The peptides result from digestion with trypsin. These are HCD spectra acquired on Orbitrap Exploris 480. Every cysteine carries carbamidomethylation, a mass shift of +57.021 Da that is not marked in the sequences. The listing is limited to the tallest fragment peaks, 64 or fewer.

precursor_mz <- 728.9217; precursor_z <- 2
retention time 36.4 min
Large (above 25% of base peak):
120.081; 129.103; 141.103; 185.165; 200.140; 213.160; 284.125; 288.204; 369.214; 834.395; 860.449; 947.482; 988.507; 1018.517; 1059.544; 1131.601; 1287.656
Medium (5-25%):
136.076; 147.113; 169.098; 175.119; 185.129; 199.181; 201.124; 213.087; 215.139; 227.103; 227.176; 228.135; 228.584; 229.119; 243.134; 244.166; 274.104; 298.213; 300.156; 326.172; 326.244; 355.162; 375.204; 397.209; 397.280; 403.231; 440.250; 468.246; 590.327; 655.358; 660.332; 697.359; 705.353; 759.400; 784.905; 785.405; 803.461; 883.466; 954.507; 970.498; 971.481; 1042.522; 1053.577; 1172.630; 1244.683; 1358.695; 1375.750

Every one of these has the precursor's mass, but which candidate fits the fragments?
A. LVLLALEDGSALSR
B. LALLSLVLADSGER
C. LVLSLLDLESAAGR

It's A: LVLLALEDGSALSR. b and y ions matched in the spectrum: 10 for A, 3 for B and 5 for C.

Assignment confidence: 0.99
Fragment matches: y1 175.119; a2 185.165; b2 213.160; int(LLA) 298.213; b3 326.244; int(VLLA) 397.280; y6 590.327; y7 705.353; y8 834.395; y9 947.482; y10 1018.517; y11 1131.601; y12 1244.683